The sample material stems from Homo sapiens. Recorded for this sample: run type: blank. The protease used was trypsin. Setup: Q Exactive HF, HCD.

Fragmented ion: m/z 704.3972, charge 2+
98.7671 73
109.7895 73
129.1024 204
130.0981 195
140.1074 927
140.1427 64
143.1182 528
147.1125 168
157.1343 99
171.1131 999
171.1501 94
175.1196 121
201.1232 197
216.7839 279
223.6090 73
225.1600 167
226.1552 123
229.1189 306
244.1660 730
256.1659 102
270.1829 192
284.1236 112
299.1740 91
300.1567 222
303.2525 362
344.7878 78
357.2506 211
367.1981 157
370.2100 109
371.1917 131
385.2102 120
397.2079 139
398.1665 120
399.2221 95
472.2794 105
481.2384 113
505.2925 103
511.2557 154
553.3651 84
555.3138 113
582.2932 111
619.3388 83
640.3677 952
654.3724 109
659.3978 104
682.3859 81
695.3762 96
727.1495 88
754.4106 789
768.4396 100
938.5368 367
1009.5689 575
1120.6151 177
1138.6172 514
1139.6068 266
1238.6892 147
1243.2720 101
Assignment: VAVEAK(prop)NPADLPK
Probability: 0.90
Modified residues: propionylation on K6
Calculated mass: 1406.7769 Da
Share of listed intensity explained: 69%
Bond coverage: 10 of 12
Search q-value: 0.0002
Source protein: Elongation factor 2 (EEF2, P13639)
Location: 507-519
Explained peaks: 129.10 is y1-H2O | 143.12 is a2 | 147.11 is y1 | 171.11 is b2 | 201.12 is internal-VE-CO | 226.16 is y2-H2O | 229.12 is internal-VE | 244.17 is y2 | 256.17 is internal-AK(prop) | 270.18 is b3 | 284.12 is internal-PAD | 299.17 is internal-K(prop)N | 300.16 is internal-AVE | 357.25 is y3 | 367.20 is internal-EAK(prop)-H2O | 370.21 is internal-AK(prop)N | 371.19 is internal-AVEA | 385.21 is internal-EAK(prop) | 397.21 is internal-PADL | 398.17 is internal-NPAD | 399.22 is b4 | 472.28 is y4 | 505.29 is y9++ | 619.34 is y11++ | 640.37 is y6 | 654.37 is b6 | 754.41 is y7 | 768.44 is b7 | 938.54 is y8 | 1009.57 is y9 | 1120.62 is y10-H2O | 1138.62 is y10